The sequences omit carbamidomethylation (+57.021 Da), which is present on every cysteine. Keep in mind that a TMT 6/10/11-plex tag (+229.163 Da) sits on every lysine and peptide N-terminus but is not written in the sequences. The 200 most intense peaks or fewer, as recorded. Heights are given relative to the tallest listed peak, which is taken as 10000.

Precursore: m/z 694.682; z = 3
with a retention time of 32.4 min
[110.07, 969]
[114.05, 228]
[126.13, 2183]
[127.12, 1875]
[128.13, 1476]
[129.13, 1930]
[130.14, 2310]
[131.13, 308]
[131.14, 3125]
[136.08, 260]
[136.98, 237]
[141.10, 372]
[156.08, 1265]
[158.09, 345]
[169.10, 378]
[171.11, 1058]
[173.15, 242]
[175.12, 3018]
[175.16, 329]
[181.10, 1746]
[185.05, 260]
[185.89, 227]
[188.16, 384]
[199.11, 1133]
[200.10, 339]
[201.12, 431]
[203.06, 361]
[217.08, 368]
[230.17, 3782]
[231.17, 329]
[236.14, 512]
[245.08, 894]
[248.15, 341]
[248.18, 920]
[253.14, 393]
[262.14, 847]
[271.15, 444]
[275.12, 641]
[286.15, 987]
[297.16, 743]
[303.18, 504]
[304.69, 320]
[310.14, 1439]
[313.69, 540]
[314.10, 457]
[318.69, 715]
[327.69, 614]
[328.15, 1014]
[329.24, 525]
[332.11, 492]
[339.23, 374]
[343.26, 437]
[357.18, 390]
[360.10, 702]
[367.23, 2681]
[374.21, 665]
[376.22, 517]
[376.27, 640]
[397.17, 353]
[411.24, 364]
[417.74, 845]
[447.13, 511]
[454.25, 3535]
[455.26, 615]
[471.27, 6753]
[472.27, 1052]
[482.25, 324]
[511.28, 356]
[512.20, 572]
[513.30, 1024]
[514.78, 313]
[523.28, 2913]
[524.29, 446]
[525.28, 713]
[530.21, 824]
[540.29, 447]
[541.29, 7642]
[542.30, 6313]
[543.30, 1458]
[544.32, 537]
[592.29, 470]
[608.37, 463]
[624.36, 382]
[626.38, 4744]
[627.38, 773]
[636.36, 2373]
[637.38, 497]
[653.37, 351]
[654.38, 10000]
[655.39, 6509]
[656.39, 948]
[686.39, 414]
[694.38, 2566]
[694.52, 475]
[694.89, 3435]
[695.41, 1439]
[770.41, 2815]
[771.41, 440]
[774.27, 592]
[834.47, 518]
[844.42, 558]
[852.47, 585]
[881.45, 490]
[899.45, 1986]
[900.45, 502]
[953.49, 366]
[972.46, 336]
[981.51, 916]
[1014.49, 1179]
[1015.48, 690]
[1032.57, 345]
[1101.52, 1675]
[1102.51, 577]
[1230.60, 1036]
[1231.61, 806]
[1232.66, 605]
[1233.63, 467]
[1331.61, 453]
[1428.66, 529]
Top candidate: HSSLPTESDEDIAPAQR, very high
Modifications: only the fixed ones | Monoisotopic mass: 2081.0228 Da | Matched intensity: 78% | Bond coverage: 14 of 16 | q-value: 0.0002 | From protein: AP-3 complex subunit delta-1 (Ap3d1, O54774) | Protein positions: 753-769 | Neutral mass: 2081.024 Da | Order not shown by the fragments: D11-I12
Fragment assignments: b4 (654.38), b3 (541.29), y4 (471.27), b4 isotope (655.39), y5 (542.30), a4 (626.38), tag ion (230.17), reporter (131.14), y1 (175.12), b3-H2O (523.28), y7 (770.41), b1 (367.23), b4-H2O (636.36), reporter (130.14), reporter (126.13), y8 (899.45), reporter (129.13), reporter (127.12), internal-PT-H2O (181.10), y10 (1101.52), reporter (128.13), y5 isotope (543.30), internal-PTE-H2O (310.14), y9 (1014.49), internal-PT (199.11), internal-PT-CO (171.11), y4 isotope (472.27), a3 (513.30), internal-PTE (328.15), y2-NH3 (286.15), imm H (110.07), b4 2nd isotope (656.39), b7 (981.51), internal-DE (245.08), b3-H2O^2+ (262.14), b6-H2O^2+ (417.74), internal-PTESD (530.21), a4 isotope (627.38), internal-PAQ (297.16), b4-H2O^2+ (318.69), y5-NH3 (525.28), internal-DED (360.10), y3 (374.21), b4^2+ (327.69), b6 (852.47), y10 isotope (1102.51), y13 (1428.66), b6-H2O (834.47), b5^2+ (376.22), y4^2+ (236.14), internal-SDED (447.13), y2 (303.18), y8 isotope (900.45), internal-ESD (332.11), y8-H2O (881.45), b9^2+ (592.29), internal-ESD-H2O (314.10), y12 (1331.61), b3-H2O isotope (524.29), b3^2+ (271.15), y7 isotope (771.41), internal-SL (201.12), y3-NH3 (357.18), internal-AP (169.10), a1 (339.23), internal-AP-CO (141.10), internal-ES (217.08), internal-SD (203.06), y1-NH3 (158.09), internal-AQ (200.10), tag ion isotope (231.17), b7-H2O^2+ (482.25), internal-SD-H2O (185.05)

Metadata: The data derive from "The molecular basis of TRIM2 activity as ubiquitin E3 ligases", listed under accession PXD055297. Organisms in this study: Homo sapiens and Mus musculus. Recorded for this sample: method: TMT isobaric labelling, high pH reversed-phase fractionation, nanoLC-MS/MS DDA; fraction: fraction 3. Proteins were cut into peptides with trypsin. MS2 fragmentation method: HCD.